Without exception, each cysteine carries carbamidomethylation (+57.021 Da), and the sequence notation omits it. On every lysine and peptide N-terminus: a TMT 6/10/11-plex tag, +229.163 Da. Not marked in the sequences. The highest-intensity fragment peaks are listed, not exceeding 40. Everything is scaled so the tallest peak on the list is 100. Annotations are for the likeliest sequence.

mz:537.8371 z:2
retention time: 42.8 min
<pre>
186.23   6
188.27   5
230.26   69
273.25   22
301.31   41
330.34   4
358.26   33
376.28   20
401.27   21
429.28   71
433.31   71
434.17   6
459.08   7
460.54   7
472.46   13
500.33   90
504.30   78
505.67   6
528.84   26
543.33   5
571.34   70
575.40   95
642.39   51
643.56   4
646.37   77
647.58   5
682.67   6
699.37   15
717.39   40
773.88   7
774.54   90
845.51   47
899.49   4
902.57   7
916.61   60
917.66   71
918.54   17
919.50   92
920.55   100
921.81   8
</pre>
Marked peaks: 376.28: y1 +K, 433.31: y2 +G, 504.30: y3 +A, 575.40: y4 +A, 646.37: y5 +A, 717.39: y6 +A, 774.54: y7 +G, 301.31: b1 +A, 358.26: b2 +G, 429.28: b3 +A, 500.33: b4 +A, 571.34: b5 +A, 642.39: b6 +A, 699.37: b7 +G, 273.25: a1, 330.34: a2, 401.27: a3, 543.33: a5, 528.84: parent-H2O++, 434.17: y2 13C, 643.56: b6 13C
First choice: AGAAAAGK
Posterior probability: 0.99
Modified residues: only the fixed ones; Error: -0.2 ppm; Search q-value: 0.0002; Species: Paratrimastix pyriformis; Neutral mass: 1073.660 Da; Order taken from the database: none

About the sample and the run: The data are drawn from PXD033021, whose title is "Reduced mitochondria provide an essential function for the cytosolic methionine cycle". Species sampled: Paratrimastix pyriformis. Experimental condition: material: cells; tmt channels: differential centrifugation subcellular fractions (LOPIT). The peptides result from digestion with trypsin. Spectra were recorded on Orbitrap Fusion using CID fragmentation. MS2 resolution: low (0.5 m/z tolerance).